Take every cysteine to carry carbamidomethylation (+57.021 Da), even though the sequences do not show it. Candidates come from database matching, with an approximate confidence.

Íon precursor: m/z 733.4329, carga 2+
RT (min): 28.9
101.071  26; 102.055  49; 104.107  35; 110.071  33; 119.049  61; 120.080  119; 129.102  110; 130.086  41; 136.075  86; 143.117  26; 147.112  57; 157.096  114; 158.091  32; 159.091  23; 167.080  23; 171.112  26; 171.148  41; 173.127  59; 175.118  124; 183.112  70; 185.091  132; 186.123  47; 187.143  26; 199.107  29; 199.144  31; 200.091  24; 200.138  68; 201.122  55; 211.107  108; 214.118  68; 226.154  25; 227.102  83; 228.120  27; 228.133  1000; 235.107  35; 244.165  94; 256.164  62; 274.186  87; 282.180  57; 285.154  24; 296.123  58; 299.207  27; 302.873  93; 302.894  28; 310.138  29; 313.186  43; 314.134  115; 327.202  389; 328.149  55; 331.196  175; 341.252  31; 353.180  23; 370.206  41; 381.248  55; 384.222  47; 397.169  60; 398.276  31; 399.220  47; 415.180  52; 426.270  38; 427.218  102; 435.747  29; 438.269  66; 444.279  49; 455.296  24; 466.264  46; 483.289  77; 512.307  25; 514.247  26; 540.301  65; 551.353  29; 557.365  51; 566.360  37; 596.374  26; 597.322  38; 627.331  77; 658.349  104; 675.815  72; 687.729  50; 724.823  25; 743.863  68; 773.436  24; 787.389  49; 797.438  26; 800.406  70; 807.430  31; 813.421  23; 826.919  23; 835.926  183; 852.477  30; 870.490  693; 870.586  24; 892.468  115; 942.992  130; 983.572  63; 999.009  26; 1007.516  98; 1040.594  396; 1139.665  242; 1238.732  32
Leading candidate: LNVVGIPSEIISPK, probability 0.99
Molecular formula: C67H116N16O20; Monoisotopic mass: 1464.8552 Da; Matched intensity: 67%; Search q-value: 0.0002; Protein: Pyruvate dehydrogenase phosphatase regulatory subunit, mitochondrial (Pdpr, Q7TSQ8); Species: Mus musculus; Neutral mass: 1464.851 Da; Stretches of unproven order: L1-N2, S8-E9
Fragment assignments: 228.13 is b(2) | 870.49 is y(8) | 1040.59 is y(10) | 327.20 is b(3) | 1139.67 is y(11) | 331.20 is y(3) | 185.09 is internal PS | 314.13 is internal PSE | 892.47 is b(9)-NH3 | 157.10 is internal VG | 129.10 is y(1)-H2O | 211.11 is b(2)-NH3 | 427.22 is internal IPSE | 244.17 is y(2) | 627.33 is internal PSEIIS | 483.29 is b(5) | 183.11 is internal IS-H2O | 214.12 is internal NV | 200.14 is a(2) | 540.30 is internal PSEII | 983.57 is y(9) | 256.16 is internal VVG | 173.13 is internal IS-CO | 296.12 is internal PSE-H2O | 147.11 is y(1) | 201.12 is internal IS | 557.37 is y(5) | 444.28 is y(4) | 102.06 is E immonium | 186.12 is internal NV-CO | 466.26 is b(5)-NH3 | 313.19 is y(3)-H2O | 370.21 is internal NVVG | 130.09 is y(1)-NH3 | 171.15 is internal VV-CO | 426.27 is b(4) | 1238.73 is y(12) | 199.14 is internal VV | 398.28 is a(4) | 852.48 is y(8)-H2O | 435.75 is y(8) 2+ | 299.21 is a(3) | 596.37 is b(6) | 143.12 is internal GI-CO | 171.11 is internal GI | 226.15 is y(2)-H2O | 455.30 is a(5) | 773.44 is y(7) | 167.08 is internal PS-H2O

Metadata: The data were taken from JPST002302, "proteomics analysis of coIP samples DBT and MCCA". Species sampled: Mus musculus. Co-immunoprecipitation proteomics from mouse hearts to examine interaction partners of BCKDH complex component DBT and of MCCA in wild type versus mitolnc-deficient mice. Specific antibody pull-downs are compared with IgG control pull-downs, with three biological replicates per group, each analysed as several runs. Experimental condition: genotype: wild type; treatment: anti-DBT antibody pull-down. Digestion protease: trypsin. Setup: Q Exactive, HCD.